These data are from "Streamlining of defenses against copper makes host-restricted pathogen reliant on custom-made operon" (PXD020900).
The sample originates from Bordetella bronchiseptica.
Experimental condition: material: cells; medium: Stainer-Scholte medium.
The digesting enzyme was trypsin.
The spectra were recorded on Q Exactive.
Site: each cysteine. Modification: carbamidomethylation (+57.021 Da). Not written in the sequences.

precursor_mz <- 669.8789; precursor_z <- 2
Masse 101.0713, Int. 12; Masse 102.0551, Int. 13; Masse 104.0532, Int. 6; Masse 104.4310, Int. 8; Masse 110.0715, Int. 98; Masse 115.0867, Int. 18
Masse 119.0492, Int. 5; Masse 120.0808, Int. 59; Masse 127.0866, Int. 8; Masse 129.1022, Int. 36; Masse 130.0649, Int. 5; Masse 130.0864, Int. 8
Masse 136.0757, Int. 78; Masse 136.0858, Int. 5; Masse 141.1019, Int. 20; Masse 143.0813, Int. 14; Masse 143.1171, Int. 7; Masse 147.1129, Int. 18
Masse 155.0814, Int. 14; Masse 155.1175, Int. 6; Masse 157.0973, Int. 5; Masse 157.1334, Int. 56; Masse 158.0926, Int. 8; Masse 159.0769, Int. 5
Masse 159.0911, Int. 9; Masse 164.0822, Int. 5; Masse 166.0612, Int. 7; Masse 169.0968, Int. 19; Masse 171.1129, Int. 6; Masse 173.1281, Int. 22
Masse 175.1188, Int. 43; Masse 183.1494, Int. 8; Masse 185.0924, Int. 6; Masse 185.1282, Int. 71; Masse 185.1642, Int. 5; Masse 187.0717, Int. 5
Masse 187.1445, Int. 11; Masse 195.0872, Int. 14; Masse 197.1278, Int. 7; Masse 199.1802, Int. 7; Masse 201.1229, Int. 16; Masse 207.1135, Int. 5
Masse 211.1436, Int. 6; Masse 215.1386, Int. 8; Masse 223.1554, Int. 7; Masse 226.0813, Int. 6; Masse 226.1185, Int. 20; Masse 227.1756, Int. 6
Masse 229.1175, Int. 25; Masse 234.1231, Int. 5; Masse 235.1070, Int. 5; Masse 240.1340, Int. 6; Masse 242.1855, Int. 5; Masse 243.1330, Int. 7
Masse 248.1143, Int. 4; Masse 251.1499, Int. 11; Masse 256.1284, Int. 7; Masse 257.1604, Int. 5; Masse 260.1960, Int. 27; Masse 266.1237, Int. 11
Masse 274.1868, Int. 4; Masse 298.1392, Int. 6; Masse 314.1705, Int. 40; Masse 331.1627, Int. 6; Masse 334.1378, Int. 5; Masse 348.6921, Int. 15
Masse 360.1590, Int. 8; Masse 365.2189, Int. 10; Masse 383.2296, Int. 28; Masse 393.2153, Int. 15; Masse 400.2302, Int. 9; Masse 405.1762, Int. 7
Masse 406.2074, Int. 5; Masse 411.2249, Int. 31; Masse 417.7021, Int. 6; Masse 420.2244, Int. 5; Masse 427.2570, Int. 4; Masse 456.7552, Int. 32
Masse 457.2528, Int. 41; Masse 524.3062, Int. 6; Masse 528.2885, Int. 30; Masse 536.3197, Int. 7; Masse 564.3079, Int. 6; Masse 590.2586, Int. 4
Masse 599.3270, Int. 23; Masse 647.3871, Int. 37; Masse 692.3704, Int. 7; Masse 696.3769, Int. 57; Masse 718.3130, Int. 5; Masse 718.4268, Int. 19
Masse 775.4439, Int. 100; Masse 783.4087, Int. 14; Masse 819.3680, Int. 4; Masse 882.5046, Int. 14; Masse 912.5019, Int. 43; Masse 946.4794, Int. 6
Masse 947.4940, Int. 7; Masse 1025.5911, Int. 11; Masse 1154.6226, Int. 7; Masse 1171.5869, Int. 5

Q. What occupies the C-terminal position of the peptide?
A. Arginine, i.e. R.

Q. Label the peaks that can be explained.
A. y1 +R (175.1188) | y2 +V (274.1868) | y5 +PIY (647.3871) | y6 +A (718.4268) | y7 +G (775.4439) | y8 +H (912.5019) | y8 2+ (456.7552) | y9 +L (1025.5911) | y10 +E (1154.6226) | b2 +AL (185.1282) | b3 +E (314.1705) | b4 +L (427.2570) | b5 +H (564.3079) | b7 +GA (692.3704) | y1-NH3 (158.0926) | y2-NH3 (257.1604) | y3-NH3 (420.2244) | a2 (157.1334) | a5 (536.3197) | int AP-CO (141.1019) | int AP (169.0968) | int PI-CO (183.1494) | int HG (195.0872) | int PI (211.1436) | int LE-CO (215.1386) | int LH-CO (223.1554) | int GAP (226.1185) | int LE (243.1330) | int LH (251.1499) | int HGA (266.1237) | imm(E) (102.0551) | imm(H) (110.0715) | imm(Y) (136.0757)

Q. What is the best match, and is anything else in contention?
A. ALELHGAPIYVR (high, 99%)

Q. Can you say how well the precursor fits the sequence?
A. The computed m/z is 669.8801; the error is therefore -1.7 ppm.

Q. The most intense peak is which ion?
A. m/z 775.4439 corresponds to y7, i.e. the last 7 residues (GAPIYVR), charge 1+.